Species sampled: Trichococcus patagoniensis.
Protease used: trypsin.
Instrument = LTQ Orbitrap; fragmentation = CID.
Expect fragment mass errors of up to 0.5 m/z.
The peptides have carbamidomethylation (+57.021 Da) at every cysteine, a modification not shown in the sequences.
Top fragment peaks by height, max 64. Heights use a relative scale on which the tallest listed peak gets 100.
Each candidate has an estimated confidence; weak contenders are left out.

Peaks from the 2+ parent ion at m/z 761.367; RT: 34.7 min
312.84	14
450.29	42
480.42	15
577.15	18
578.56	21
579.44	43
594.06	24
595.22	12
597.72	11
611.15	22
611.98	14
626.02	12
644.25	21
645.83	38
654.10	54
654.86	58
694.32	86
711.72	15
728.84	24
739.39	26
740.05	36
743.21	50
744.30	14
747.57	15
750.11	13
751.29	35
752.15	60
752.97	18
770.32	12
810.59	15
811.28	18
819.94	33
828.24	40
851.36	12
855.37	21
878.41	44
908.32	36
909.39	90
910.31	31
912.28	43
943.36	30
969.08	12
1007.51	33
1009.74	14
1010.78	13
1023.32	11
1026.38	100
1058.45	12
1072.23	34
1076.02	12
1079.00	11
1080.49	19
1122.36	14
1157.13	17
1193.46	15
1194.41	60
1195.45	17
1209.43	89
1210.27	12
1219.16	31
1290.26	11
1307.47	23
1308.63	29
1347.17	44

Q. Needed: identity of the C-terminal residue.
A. Arginine, R.

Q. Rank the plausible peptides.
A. VNVSDELADEFQR
ID confidence: high

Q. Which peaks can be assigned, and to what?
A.
450.29 → y3
579.44 → y4
644.25 → b6
654.86 → y11++
694.32 → y5
711.72 → y12++
739.39 → b7-H2O
752.15 → precursor-H2O++
811.28 → b8-NH3
828.24 → b8
878.41 → y7
943.36 → b9
1007.51 → y8
1072.23 → b10
1122.36 → y9
1209.43 → y10
1210.27 → y10 iso1
1308.63 → y11

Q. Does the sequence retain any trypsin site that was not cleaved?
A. Missed sites: 0.

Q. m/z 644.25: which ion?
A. The m/z 644.25 peak is b6, meaning the first 6 residues (VNVSDE), charge 1+.